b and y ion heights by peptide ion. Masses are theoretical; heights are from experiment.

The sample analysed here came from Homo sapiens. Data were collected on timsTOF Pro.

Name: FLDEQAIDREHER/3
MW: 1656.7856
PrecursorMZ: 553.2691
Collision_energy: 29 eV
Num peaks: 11
261.160 42 b2
363.686 84 y5++
441.220 32 y3
513.260 66 y8++
577.289 57 y9++
641.810 53 y10++
699.324 100 y11++
704.325 47 b6
726.364 13 y5
755.866 46 y12++
1282.613 33 y10

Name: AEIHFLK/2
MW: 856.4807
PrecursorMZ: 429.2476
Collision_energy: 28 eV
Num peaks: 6
260.197 40 y2
407.265 100 y3
451.230 51 b4
544.324 44 y4
657.408 88 y5
786.451 34 y6

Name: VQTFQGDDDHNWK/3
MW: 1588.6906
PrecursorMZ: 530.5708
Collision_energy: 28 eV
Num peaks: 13
333.192 59 y2
447.235 31 y3
493.702 66 y8++
557.731 65 y9++
584.294 78 y4
631.265 86 y10++
681.789 14 y11++
699.321 38 y5
814.348 60 y6
929.375 42 y7
986.396 100 y8
1114.455 62 y9
1261.523 7 y10

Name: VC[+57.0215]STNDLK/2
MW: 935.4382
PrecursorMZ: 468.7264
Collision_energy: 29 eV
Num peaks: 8
260.106 18 b2
260.197 21 y2
375.224 29 y3
489.267 29 y4
590.314 35 y5
677.256 16 b6
677.346 100 y6
837.377 70 y7

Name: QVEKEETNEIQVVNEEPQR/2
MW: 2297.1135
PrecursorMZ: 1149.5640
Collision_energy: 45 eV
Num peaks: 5
529.273 100 y4
871.427 43 y7
1087.490 37 b9
1098.554 13 y9
1328.633 25 b11

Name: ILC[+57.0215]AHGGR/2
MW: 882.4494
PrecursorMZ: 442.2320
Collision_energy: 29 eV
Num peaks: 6
289.162 34 y3
387.206 70 b3
426.221 33 y4
497.258 95 y5
657.289 100 y6
770.373 30 y7

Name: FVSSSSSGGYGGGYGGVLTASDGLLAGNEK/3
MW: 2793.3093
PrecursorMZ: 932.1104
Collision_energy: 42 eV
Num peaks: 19
334.176 21 b3
447.220 33 y4
588.299 100 y12++
631.341 64 y6
694.375 34 y14++
739.326 35 b8
751.396 49 y16++
801.446 23 y8
889.950 48 y19++
916.473 35 y9
959.411 27 b10
1003.505 25 y10
1073.453 26 b12
1074.543 37 y11
1130.475 48 b13
1175.590 45 y12
1274.594 32 y28++
1407.581 23 b16
1506.650 22 b17

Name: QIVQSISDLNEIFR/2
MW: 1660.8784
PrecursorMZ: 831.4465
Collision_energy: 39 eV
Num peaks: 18
242.150 70 b2
322.187 37 y2
341.218 30 b3
435.271 61 y3
469.277 30 b4
556.309 41 b5
564.314 58 y4
669.393 27 b6
678.357 41 y5
756.425 12 b7
791.441 35 y6
871.452 20 b8
906.468 31 y7
993.500 100 y8
1106.584 23 y9
1193.616 17 y10
1321.675 31 y11
1420.743 22 y12

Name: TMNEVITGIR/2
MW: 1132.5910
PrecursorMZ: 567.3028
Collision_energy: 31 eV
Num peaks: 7
446.272 96 y4
476.181 100 b4
559.356 49 y5
658.425 49 y6
787.467 36 y7
901.510 54 y8
959.487 26 b9

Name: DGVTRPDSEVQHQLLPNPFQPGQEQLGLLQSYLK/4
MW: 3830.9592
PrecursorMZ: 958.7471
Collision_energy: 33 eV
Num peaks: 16
510.292 44 y4
581.845 81 y10++
638.351 88 y5
751.435 61 y6
781.882 86 b14++
787.433 46 y14++
838.424 50 b15++
864.519 45 y7
921.540 66 y8
943.971 100 b17++
1034.625 52 y9
1079.071 69 y19++
1130.061 71 b20++
1207.098 61 b22++
1291.726 38 y11
1573.858 10 y14

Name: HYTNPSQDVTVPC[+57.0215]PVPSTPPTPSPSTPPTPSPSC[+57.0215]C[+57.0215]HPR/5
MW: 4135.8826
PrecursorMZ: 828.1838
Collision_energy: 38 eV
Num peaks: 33
402.177 38 b3
409.231 58 y3
414.685 14 b7++
457.192 39 y7++
472.199 54 b8++
516.220 28 b4
549.234 51 y9++
569.261 39 y4
572.257 68 b10++
613.273 32 b5
621.791 100 b11++
648.285 73 y11++
696.811 52 y12++
700.305 36 b6
729.292 11 y5
747.335 54 y13++
828.363 38 b7
839.377 28 y15++
913.377 43 y7
931.420 72 y17++
943.390 28 b8
1000.409 25 y8
1030.470 51 y19++
1042.459 26 b9
1078.996 31 y20++
1097.462 32 y9
1143.506 57 b10
1173.036 50 y22++
1221.562 45 y23++
1242.575 30 b11
1295.562 30 y11
1392.615 16 y12
1499.658 24 b13

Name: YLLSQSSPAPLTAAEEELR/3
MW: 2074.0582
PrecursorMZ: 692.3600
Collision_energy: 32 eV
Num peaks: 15
390.239 23 b3
546.288 23 y4
564.798 35 y10++
605.329 18 b5
648.843 33 y12++
675.331 100 y5
692.359 28 y13++
692.361 22 b6
746.368 40 y6
779.393 57 b7
817.405 14 y7
918.453 91 y8
947.483 26 b9
1128.589 20 y10
1296.679 19 y12

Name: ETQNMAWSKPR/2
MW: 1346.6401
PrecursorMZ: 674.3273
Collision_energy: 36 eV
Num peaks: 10
272.172 72 y2
400.267 61 y3
473.199 47 b4
487.299 100 y4
604.240 15 b5
673.378 96 y5
744.415 97 y6
875.456 57 y7
989.499 82 y8
1117.557 39 y9